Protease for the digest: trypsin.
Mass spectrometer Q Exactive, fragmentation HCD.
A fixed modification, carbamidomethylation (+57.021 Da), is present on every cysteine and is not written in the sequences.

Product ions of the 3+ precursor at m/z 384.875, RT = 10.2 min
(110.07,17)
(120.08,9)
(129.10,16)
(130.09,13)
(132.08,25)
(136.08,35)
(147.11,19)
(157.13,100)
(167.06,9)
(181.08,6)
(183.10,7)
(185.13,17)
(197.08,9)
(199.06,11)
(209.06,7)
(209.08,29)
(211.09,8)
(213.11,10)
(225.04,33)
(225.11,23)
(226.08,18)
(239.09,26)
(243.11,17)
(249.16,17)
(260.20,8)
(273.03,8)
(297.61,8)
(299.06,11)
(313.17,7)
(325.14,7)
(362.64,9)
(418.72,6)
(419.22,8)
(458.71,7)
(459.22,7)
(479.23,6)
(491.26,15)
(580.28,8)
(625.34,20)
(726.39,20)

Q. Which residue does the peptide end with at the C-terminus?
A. K (lysine).

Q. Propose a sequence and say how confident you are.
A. ALNQTGGNHIK, secure, 99%

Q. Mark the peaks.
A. 110.07: imm(H), 129.10: y1-H2O, 130.09: y1-NH3, 147.11: y1, 157.13: a2, 185.13: b2, 260.20: y2, 313.17: y6(2+), 418.72: y8-H2O(2+), 419.22: y8-NH3(2+), 625.34: y6, 726.39: y7

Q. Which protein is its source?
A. Filamin-A isoform X1 (LOC100380643, A0A1S3LGS3), residues 1193 to 1203.

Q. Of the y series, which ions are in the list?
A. y1, y2, y6 and y7.

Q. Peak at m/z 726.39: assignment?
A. The peak at m/z 726.39 is the ion y7, which here means the last 7 residues (TGGNHIK), charge 1+.

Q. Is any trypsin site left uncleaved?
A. Missed sites: 0.